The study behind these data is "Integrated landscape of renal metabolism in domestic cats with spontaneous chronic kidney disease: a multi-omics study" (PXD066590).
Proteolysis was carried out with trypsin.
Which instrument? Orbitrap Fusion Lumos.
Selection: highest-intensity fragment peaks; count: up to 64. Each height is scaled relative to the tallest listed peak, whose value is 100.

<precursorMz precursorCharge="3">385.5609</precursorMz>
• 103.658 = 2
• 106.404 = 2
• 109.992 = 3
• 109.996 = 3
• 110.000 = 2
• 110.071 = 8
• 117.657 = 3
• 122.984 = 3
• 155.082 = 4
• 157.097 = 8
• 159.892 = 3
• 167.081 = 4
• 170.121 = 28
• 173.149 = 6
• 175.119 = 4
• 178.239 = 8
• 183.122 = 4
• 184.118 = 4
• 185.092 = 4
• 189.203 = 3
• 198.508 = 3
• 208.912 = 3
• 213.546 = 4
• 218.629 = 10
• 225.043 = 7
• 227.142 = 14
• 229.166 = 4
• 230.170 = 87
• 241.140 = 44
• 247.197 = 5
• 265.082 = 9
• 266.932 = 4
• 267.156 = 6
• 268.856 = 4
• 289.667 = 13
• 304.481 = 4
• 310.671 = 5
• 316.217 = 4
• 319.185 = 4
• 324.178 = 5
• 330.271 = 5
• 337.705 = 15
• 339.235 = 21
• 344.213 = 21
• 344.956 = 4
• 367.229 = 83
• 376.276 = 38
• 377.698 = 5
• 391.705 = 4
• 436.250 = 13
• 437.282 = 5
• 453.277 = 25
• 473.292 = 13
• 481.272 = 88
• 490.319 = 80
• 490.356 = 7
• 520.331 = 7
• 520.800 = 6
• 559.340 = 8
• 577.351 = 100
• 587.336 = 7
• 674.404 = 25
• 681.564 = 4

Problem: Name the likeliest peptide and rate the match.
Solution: [TMT6plex]-NHPGGSK[TMT6plex]
Reliability: 98%

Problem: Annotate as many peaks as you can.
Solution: 577.351 [y4], 481.272 [b2], 230.170 [tag ion], 241.140 [b2²⁺], 376.276 [y1], 453.277 [a2], 674.404 [y5], 344.213 [b1], 337.705 [y5²⁺], 289.667 [b3²⁺], 559.340 [y4-H2O], 110.071 [immonium H], 520.331 [y3], 316.217 [a1], 155.082 [PG internal]

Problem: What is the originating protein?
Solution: Large neutral amino acids transporter small subunit 2 (SLC7A8, A0ABI7YEF6), residues 17 to 23.